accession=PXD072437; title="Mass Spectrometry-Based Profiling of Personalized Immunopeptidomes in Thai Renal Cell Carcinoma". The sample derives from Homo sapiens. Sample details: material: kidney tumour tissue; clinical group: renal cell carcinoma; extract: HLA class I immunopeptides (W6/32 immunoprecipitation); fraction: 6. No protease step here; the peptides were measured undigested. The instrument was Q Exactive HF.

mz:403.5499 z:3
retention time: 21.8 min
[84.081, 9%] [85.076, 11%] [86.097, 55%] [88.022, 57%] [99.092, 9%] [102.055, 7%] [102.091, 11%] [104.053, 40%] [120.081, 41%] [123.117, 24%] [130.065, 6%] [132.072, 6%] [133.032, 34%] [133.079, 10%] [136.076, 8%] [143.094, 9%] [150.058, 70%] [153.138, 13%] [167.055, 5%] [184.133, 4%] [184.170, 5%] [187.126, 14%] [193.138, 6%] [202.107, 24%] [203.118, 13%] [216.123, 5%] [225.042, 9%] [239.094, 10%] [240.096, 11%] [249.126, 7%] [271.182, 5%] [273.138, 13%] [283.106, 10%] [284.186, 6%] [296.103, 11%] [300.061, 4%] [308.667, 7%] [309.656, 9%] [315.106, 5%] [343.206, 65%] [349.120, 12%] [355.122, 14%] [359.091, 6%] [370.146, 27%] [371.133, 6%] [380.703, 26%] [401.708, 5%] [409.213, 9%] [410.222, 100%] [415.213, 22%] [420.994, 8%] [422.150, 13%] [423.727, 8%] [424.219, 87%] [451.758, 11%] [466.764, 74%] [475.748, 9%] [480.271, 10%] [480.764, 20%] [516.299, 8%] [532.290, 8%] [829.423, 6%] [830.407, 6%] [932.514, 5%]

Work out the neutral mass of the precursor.
The calculation (m/z − 1.00728) × 3 returns 1207.628 Da.

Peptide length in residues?
Its length is 9 residues.

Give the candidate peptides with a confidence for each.
RRFWNSIVM - 98%

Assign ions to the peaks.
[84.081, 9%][n/a] [85.076, 11%][n/a] [86.097, 55%][L/I immonium] [88.022, 57%][n/a] [99.092, 9%][n/a] [102.055, 7%][n/a] [102.091, 11%][n/a] [104.053, 40%][M immonium] [120.081, 41%][F immonium] [123.117, 24%][n/a] [130.065, 6%][n/a] [132.072, 6%][n/a] [133.032, 34%][n/a] [133.079, 10%][n/a] [136.076, 8%][n/a] [143.094, 9%][n/a] [150.058, 70%][y1] [153.138, 13%][n/a] [167.055, 5%][n/a] [184.133, 4%][n/a] [184.170, 5%][n/a] [187.126, 14%][n/a] [193.138, 6%][n/a] [202.107, 24%][n/a] [203.118, 13%][n/a] [216.123, 5%][n/a] [225.042, 9%][n/a] [239.094, 10%][n/a] [240.096, 11%][n/a] [249.126, 7%][y2] [271.182, 5%][n/a] [273.138, 13%][n/a] [283.106, 10%][n/a] [284.186, 6%][n/a] [296.103, 11%][n/a] [300.061, 4%][n/a] [308.667, 7%][n/a] [309.656, 9%][n/a] [315.106, 5%][n/a] [343.206, 65%][n/a] [349.120, 12%][n/a] [355.122, 14%][n/a] [359.091, 6%][n/a] [370.146, 27%][n/a] [371.133, 6%][n/a] [380.703, 26%][b5++] [401.708, 5%][n/a] [409.213, 9%][n/a] [410.222, 100%][n/a] [415.213, 22%][b6-H2O++] [420.994, 8%][n/a] [422.150, 13%][n/a] [423.727, 8%][n/a] [424.219, 87%][b6++] [451.758, 11%][n/a] [466.764, 74%][n/a] [475.748, 9%][n/a] [480.271, 10%][n/a] [480.764, 20%][b7++] [516.299, 8%][n/a] [532.290, 8%][n/a] [829.423, 6%][b6-H2O] [830.407, 6%][b6-NH3] [932.514, 5%][n/a]

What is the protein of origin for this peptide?
Coiled-coil-helix-coiled-coil-helix domain-containing protein 7 (CHCHD7, Q9BUK0), residues 48 to 56.

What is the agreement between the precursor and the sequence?
The calculated m/z is 403.5501, so the error is -0.5 ppm.

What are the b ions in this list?
b5, b6 and b7.